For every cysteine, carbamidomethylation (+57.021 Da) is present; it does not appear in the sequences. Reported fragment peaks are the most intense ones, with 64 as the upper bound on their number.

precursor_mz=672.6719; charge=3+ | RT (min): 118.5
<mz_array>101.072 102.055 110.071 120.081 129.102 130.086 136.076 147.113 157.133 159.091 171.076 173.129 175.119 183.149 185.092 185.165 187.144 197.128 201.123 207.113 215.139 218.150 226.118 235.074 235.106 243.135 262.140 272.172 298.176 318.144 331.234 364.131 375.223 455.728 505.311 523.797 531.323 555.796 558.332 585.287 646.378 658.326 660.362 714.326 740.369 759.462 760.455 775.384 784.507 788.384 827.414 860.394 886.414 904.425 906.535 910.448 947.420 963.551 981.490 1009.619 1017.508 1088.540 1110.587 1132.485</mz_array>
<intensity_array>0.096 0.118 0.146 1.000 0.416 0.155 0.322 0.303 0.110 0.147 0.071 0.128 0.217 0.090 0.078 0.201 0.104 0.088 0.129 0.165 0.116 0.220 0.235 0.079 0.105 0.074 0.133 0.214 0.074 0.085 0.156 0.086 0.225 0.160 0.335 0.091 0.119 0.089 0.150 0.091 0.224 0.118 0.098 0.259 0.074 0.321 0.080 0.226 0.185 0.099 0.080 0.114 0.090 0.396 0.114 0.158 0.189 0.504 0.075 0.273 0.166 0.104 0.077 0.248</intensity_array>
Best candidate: SPLSAEELTAIEDEGVLDK (near certain)
Mods: none
Theoretical neutral mass: 2014.9946 Da
Intensity explained: 29%
Measured neutral mass: 2014.994 Da
Residues the ladder does not order: S1-P2, S4-E6, E14-V16
Fragment ions:
mz,ion
147.113,y1 +K
262.140,y2 +D
375.223,y3 +L
660.362,y6 +EGV
775.384,y7 +D
904.425,y8 +E
1017.508,y9 +I
1088.540,y10 +A
185.092,b2 +SP
298.176,b3 +L
585.287,b6 +SAE
714.326,b7 +E
827.414,b8 +L
129.102,y1-H2O
130.086,y1-NH3
886.414,y8-H2O
910.448,b9-H2O
981.490,b10-H2O
102.055,imm. E
Likely co-fragmented peptide: FSM[+15.9949]GFIDSIIAK [z=2] - y2 218.150, b2 235.106, y3 331.234, y6 646.378, y7 759.462, y8 906.535, y9 963.551, y10 1110.587

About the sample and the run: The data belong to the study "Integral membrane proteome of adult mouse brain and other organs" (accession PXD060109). Source organism: Mus musculus. Protease: trypsin.